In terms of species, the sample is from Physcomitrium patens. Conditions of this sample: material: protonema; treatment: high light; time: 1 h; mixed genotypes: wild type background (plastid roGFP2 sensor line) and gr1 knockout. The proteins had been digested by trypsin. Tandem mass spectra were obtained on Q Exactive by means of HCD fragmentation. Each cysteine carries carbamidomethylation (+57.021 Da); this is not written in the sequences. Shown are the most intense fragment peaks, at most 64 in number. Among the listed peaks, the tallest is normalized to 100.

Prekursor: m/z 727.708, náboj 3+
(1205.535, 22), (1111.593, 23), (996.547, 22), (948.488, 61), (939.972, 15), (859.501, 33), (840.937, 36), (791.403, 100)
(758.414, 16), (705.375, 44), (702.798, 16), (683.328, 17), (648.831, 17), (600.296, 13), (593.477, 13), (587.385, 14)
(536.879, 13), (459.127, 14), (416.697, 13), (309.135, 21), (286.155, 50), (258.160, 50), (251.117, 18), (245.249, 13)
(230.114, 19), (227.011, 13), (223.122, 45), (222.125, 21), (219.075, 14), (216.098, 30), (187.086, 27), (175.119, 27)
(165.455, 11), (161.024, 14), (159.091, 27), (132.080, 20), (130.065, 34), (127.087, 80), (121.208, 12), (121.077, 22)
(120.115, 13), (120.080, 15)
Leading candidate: VWTNVGDLGQDHSGQTVLVR (0.99)
Matched intensity: 52% | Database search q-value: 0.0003 | Protein match: aspartate--tRNA ligase (LOC112274283, A0A7I4C6V1) | Taxon: Physcomitrium patens
Peak identities:
(1205.535, 22) [unknown], (1111.593, 23) [y10], (996.547, 22) [y9], (948.488, 61) [y18 2+], (939.972, 15) [y18-NH3 2+], (859.501, 33) [y8], (840.937, 36) [y16 2+], (791.403, 100) [y15 2+]
(758.414, 16) [unknown], (705.375, 44) [y13 2+], (702.798, 16) [unknown], (683.328, 17) [unknown], (648.831, 17) [y12 2+], (600.296, 13) [unknown], (593.477, 13) [unknown], (587.385, 14) [y5]
(536.879, 13) [unknown], (459.127, 14) [unknown], (416.697, 13) [unknown], (309.135, 21) [unknown], (286.155, 50) [b2], (258.160, 50) [a2], (251.117, 18) [unknown], (245.249, 13) [unknown]
(230.114, 19) [internal-QT], (227.011, 13) [unknown], (223.122, 45) [unknown], (222.125, 21) [unknown], (219.075, 14) [unknown], (216.098, 30) [internal-TN], (187.086, 27) [unknown], (175.119, 27) [y1]
(165.455, 11) [unknown], (161.024, 14) [unknown], (159.091, 27) [immonium W], (132.080, 20) [unknown], (130.065, 34) [unknown], (127.087, 80) [unknown], (121.208, 12) [unknown], (121.077, 22) [unknown]
(120.115, 13) [unknown], (120.080, 15) [unknown]